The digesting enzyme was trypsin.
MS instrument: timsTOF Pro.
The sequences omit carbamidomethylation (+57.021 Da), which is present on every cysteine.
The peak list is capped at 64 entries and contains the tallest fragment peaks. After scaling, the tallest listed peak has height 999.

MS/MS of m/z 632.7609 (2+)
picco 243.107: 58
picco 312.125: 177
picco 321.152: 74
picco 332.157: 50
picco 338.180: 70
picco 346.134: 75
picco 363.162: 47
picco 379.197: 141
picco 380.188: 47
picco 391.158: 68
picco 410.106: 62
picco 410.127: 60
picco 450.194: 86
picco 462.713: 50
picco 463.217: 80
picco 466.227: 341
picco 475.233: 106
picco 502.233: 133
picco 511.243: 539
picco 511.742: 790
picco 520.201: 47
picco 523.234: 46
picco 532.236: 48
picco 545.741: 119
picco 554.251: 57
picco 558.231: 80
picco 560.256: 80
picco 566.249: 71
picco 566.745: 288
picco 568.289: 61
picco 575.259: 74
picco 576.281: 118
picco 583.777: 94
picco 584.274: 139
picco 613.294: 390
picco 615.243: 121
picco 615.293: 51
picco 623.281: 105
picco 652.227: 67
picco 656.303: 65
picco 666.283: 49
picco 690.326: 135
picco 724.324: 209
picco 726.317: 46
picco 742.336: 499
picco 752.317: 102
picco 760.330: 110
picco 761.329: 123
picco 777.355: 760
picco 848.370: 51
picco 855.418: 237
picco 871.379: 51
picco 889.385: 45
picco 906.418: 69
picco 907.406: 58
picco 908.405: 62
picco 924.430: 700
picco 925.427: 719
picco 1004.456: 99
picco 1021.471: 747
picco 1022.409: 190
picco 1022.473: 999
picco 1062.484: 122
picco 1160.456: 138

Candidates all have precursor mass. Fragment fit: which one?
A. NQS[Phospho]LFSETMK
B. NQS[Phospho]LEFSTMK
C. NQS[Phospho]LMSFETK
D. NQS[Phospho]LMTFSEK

B (NQS[Phospho]LEFSTMK).

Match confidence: 99%
Peak labels:
  243.107 b2
  312.125 b3-H3PO4
  363.162 y6-NH3++
  379.197 y3
  410.106 b3
  410.127 S[Phospho]LE internal
  466.227 y4
  554.251 b5-H3PO4
  583.777 prec-H3PO4++
  613.294 y5
  652.227 b5
  724.324 y6-H2O
  742.336 y6
  855.418 y7
  1022.409 y8